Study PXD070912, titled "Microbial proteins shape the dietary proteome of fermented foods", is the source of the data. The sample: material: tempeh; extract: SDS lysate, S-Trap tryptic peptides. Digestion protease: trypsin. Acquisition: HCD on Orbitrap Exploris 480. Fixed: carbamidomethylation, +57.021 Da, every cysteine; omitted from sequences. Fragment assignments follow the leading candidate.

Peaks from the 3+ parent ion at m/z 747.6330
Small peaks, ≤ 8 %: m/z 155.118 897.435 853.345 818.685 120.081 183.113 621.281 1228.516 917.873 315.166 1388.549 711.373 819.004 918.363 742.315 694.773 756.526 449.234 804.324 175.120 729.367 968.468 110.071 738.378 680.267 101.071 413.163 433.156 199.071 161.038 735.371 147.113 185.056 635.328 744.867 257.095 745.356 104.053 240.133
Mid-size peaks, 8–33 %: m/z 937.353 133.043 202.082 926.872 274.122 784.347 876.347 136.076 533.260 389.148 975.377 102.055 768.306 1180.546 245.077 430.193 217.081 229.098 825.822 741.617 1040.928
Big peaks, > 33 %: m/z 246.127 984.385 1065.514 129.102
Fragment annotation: 680.27 [y(6)], 937.35 [y(8)], 1228.52 [y(10)], 1388.55 [y(11)], 694.77 [y(11)^2], 768.31 [y(12)^2], 825.82 [y(13)^2], 876.35 [y(14)^2], 926.87 [y(15)^2], 984.39 [y(16)^2], 1040.93 [y(17)^2], 274.12 [b(2)], 389.15 [b(3)], 853.35 [b(7)], 245.08 [y(2)-H2O], 917.87 [y(15)-H2O^2], 918.36 [y(15)-NH3^2], 975.38 [y(16)-H2O^2], 133.04 [a(1)], 246.13 [a(2)], 741.62 [precursor-H2O^3], 199.07 [int(DT-H2O)], 217.08 [int(DT)], 433.16 [int(DTTD)], 102.06 [imm E], 120.08 [imm F], 136.08 [imm Y]
Assignment: CLDTTDFCYKPCKSSDED
Certainty: very strong
PTMs: only the fixed ones; Molecular formula: C91H137N23O37S3; Calculated mass: 2239.8708 Da; Error: +2.8 ppm; Intensity explained: 60%; Cleavages seen: 10 of 17; Neutral mass: 2239.877 Da; Termini: one end was not made by the enzyme; Residues the ladder does not order: Y9-K10, P11-C12, K13-D18